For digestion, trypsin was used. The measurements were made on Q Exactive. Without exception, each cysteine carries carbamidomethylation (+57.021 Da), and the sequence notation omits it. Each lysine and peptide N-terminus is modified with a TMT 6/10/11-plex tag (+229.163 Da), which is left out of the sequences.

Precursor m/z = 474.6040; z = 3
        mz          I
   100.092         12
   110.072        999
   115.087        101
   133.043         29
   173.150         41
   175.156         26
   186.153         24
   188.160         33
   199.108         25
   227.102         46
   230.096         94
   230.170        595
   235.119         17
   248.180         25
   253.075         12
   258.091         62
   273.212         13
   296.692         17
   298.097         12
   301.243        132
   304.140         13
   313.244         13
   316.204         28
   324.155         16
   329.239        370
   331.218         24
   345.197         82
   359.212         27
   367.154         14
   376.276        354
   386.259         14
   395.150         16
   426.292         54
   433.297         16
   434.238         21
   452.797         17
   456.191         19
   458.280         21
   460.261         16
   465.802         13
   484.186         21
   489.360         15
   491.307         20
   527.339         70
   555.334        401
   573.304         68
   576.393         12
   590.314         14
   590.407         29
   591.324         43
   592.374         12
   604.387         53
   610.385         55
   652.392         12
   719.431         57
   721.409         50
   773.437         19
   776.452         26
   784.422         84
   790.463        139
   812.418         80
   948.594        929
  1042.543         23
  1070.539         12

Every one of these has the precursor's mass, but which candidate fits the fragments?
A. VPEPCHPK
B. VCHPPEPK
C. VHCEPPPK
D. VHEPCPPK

Result: A, VPEPCHPK. Per candidate, the matched b and y ions number 8 for A, 2 for B, 2 for C and 2 for D.

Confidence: 98%
Ions assigned: 110.072 H immonium, 133.043 C(cam) immonium, 199.108 PE-CO internal, 227.102 PE internal, 230.096 PC-CO internal, 230.170 whole tag, 235.119 HP internal, 258.091 PC internal, 298.097 CH internal, 301.243 a1, 324.155 PEP internal, 329.239 b1, 376.276 y1, 395.150 PCH internal, 426.292 b2, 434.238 y5++, 484.186 PEPC internal, 527.339 a3, 555.334 b3, 592.374 y3-H2O, 610.385 y3, 652.392 b4, 784.422 a5, 812.418 b5